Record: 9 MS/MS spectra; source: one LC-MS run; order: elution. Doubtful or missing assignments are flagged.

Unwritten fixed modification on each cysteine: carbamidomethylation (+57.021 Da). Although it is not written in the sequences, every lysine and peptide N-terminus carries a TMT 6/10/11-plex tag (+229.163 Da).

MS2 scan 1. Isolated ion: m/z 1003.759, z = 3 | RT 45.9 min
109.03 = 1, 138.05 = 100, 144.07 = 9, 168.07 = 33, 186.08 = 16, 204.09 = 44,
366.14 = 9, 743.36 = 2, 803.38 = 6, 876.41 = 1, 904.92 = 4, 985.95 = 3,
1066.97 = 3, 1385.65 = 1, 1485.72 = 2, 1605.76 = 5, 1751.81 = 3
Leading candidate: not identified

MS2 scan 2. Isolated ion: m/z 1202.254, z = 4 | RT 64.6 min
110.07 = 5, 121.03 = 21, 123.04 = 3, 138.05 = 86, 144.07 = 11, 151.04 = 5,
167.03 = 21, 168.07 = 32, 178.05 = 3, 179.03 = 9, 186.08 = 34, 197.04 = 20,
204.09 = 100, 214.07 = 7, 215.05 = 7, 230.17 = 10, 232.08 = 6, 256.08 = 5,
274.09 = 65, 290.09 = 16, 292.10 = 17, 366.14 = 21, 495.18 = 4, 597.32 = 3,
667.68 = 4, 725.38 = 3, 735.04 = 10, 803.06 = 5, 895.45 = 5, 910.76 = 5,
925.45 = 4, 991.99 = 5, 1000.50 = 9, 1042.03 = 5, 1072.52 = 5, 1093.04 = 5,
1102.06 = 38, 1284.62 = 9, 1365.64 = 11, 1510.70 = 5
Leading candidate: HTEQAEFHVSDNK carrying about 2806 Da of N-glycan of unsettled composition (fairly high, 90%)
Fragment annotation: 110.07: imm. H, 138.05: HexNAc fragment oxonium, 144.07: HexNAc fragment oxonium, 168.07: HexNAc-2H2O oxonium, 186.08: HexNAc-H2O oxonium, 204.09: HexNAc oxonium, 230.17: cleaved tag, 274.09: NeuAc-H2O oxonium, 292.10: NeuAc oxonium, 366.14: HexHexNAc oxonium, 597.32: b3, 725.38: b4, 910.76: Y4+++, 925.45: b6, 1072.52: b7, 1102.06: Y1++, 1284.62: Y3++, 1365.64: Y4++, 1510.70: b11

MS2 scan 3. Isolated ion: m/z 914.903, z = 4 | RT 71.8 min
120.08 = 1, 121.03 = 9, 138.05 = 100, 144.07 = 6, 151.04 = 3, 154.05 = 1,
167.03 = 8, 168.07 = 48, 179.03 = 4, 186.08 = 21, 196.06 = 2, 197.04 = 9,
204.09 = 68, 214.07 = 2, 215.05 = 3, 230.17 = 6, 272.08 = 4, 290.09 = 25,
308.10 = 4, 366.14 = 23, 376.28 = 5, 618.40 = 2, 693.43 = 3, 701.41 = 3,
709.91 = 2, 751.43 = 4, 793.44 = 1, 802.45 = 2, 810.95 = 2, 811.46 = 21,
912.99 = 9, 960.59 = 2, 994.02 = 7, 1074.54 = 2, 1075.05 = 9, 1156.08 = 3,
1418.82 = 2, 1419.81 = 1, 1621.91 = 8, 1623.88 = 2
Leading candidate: N[Glycan:HexNAc4Hex5NeuGc2]DTQILEK as its M+1 isotope (fairly high, 90%)
Explained intensity: 85%
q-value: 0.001
Residues whose order the peaks leave open: N1-D2, T3-I5, L6-E7
Fragment annotation: 138.05: HexNAc fragment oxonium, 144.07: HexNAc fragment oxonium, 168.07: HexNAc-2H2O oxonium, 186.08: HexNAc-H2O oxonium, 204.09: HexNAc oxonium, 230.17: cleaved tag, 290.09: NeuGc-H2O oxonium, 308.10: NeuGc oxonium, 366.14: HexHexNAc oxonium, 376.28: y1, 618.40: y3, 709.91: Y0++, 811.46: Y1++, 912.99: Y2++, 960.59: y6, 994.02: Y3++, 1075.05: Y4++, 1156.08: Y5++, 1418.82: Y0, 1621.91: Y1

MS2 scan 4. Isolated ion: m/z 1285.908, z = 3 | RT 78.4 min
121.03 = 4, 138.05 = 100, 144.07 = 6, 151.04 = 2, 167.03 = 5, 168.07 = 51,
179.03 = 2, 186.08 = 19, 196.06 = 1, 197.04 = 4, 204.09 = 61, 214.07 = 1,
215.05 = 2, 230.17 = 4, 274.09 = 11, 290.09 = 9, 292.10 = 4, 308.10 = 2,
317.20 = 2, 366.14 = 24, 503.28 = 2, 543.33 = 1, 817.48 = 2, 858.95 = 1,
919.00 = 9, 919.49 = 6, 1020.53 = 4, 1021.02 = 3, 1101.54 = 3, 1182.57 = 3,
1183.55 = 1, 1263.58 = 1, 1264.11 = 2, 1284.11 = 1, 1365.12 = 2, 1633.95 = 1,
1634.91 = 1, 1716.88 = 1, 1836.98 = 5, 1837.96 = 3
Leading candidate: unidentified

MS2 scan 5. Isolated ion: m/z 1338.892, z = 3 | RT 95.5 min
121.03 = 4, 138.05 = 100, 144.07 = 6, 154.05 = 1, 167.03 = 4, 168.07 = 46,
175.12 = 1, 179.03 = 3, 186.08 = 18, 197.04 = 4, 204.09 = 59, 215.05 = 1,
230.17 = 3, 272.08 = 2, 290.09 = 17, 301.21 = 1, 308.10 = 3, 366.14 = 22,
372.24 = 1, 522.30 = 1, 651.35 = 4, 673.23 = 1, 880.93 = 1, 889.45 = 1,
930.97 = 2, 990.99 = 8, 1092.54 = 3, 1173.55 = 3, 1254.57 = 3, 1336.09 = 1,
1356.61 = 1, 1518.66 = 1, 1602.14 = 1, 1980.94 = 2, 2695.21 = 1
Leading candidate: AAYYN[Glycan:HexNAc4Hex5NeuGc2]LSDEISFR (fairly high, 90%)
Explained intensity: 90%
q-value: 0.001
Residues whose order the peaks leave open: Y3-D8, I10-F12
Fragment annotation: 138.05: HexNAc fragment oxonium, 144.07: HexNAc fragment oxonium, 168.07: HexNAc-2H2O oxonium, 175.12: y1, 186.08: HexNAc-H2O oxonium, 204.09: HexNAc oxonium, 230.17: cleaved tag, 290.09: NeuGc-H2O oxonium, 301.21: b1, 308.10: NeuGc oxonium, 366.14: HexHexNAc oxonium, 372.24: b2, 522.30: y4, 651.35: y5, 889.45: Y0++, 990.99: Y1++, 1173.55: Y3++, 1254.57: Y4++

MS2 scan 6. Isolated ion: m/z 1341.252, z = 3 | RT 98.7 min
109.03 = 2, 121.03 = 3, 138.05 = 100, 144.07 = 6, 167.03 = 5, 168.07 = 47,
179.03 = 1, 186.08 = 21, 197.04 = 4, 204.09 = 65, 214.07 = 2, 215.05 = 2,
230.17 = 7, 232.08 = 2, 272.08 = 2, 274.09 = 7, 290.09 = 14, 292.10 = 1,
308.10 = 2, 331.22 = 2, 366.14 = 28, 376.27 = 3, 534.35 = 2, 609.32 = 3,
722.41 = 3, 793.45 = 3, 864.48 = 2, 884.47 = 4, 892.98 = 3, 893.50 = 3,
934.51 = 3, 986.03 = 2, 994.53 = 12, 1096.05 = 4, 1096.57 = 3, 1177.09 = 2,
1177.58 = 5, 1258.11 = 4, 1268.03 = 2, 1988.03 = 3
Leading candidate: TFMLAASWNGTK carrying about 2237 Da of N-glycan of unsettled composition (fairly high, 90%)
Fragment annotation: 138.05: HexNAc fragment oxonium, 144.07: HexNAc fragment oxonium, 168.07: HexNAc-2H2O oxonium, 186.08: HexNAc-H2O oxonium, 204.09: HexNAc oxonium, 230.17: cleaved tag, 290.09: NeuGc-H2O oxonium, 308.10: NeuGc oxonium, 331.22: b1, 366.14: HexHexNAc oxonium, 376.27: y1, 534.35: y3, 609.32: b3, 722.41: b4, 793.45: b5, 864.48: b6, 892.98: Y0++, 994.53: Y1++, 1177.09: Y3++, 1177.58: Y3++ isotope, 1258.11: Y4++, 1988.03: Y1

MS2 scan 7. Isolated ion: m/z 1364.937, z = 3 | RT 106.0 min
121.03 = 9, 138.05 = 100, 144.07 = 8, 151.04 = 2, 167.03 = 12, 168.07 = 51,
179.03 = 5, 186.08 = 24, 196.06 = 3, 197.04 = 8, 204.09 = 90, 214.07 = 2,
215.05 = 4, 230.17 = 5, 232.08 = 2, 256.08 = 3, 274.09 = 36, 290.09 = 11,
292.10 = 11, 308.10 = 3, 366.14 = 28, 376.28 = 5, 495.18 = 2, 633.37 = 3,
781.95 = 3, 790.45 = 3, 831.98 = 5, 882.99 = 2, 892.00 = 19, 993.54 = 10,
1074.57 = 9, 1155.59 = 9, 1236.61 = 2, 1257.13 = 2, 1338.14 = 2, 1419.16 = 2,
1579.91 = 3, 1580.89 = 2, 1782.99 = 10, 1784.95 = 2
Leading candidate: FN[Glycan:HexNAc4Hex5NeuAc2NeuGc1]LTEIQEK as its M+1 isotope (fairly high, 90%)
Explained intensity: 86%
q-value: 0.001
Residues whose order the peaks leave open: F1-I6, Q7-E8
Fragment annotation: 138.05: HexNAc fragment oxonium, 144.07: HexNAc fragment oxonium, 168.07: HexNAc-2H2O oxonium, 186.08: HexNAc-H2O oxonium, 204.09: HexNAc oxonium, 230.17: cleaved tag, 274.09: NeuAc-H2O oxonium, 290.09: NeuGc-H2O oxonium, 292.10: NeuAc oxonium, 308.10: NeuGc oxonium, 366.14: HexHexNAc oxonium, 376.28: y1, 633.37: y3, 790.45: Y0++, 892.00: Y1++, 993.54: Y2++, 1074.57: Y3++, 1155.59: Y4++, 1236.61: Y5++, 1579.91: Y0, 1782.99: Y1

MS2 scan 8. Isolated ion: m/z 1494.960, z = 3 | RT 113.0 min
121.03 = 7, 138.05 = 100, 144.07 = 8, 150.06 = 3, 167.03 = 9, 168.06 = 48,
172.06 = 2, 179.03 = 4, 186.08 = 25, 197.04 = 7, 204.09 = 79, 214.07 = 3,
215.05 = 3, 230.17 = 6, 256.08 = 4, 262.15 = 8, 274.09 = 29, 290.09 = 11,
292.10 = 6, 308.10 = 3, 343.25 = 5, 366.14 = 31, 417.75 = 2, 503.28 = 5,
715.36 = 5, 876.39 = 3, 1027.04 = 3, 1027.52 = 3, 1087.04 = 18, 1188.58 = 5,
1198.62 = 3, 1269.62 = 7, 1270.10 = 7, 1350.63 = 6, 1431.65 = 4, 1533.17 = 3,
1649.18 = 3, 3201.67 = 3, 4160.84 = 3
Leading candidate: LCPDCPLLAPLN[Glycan:HexNAc4Hex5NeuAc2NeuGc1]DSR as its M+1 isotope (fairly high, 90%)
Explained intensity: 83%
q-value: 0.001
Residues whose order the peaks leave open: P3-D4, C5-D13, S14-R15
Fragment annotation: 138.05: HexNAc fragment oxonium, 144.07: HexNAc fragment oxonium, 168.06: HexNAc-2H2O oxonium, 186.08: HexNAc-H2O oxonium, 204.09: HexNAc oxonium, 230.17: cleaved tag, 262.15: y2, 274.09: NeuAc-H2O oxonium, 290.09: NeuGc-H2O oxonium, 292.10: NeuAc oxonium, 308.10: NeuGc oxonium, 343.25: b1, 366.14: HexHexNAc oxonium, 503.28: b2, 715.36: b4, 1087.04: Y1++, 1188.58: Y2++, 1350.63: Y4++, 1431.65: Y5++

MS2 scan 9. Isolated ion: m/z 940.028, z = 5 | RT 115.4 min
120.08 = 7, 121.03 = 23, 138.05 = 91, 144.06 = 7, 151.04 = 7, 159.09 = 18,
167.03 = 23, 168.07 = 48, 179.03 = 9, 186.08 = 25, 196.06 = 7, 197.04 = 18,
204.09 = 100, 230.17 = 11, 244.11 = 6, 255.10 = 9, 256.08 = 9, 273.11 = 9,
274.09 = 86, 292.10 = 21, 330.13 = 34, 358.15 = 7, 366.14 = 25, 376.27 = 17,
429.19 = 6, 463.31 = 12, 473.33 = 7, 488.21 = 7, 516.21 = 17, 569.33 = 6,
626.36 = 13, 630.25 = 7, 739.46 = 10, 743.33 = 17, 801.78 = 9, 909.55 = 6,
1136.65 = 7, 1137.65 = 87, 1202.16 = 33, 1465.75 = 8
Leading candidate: unknown

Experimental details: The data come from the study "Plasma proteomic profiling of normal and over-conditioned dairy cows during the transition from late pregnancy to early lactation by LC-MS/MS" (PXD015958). organism=Bos taurus. The study asks how the plasma proteome of dairy cows changes during the transition from late pregnancy to early lactation, and whether it differs between over-conditioned (high body condition score) and normal cows. Plasma from 5 cows per group at days -49, +7 and +21 relative to calving was measured by TMT 10plex quantitative proteomics, with a pooled internal standard in each plex. Sample conditions: strain: Holstein; material: blood plasma. Cleavage enzyme: trypsin. Spectrometer: Q Exactive Plus.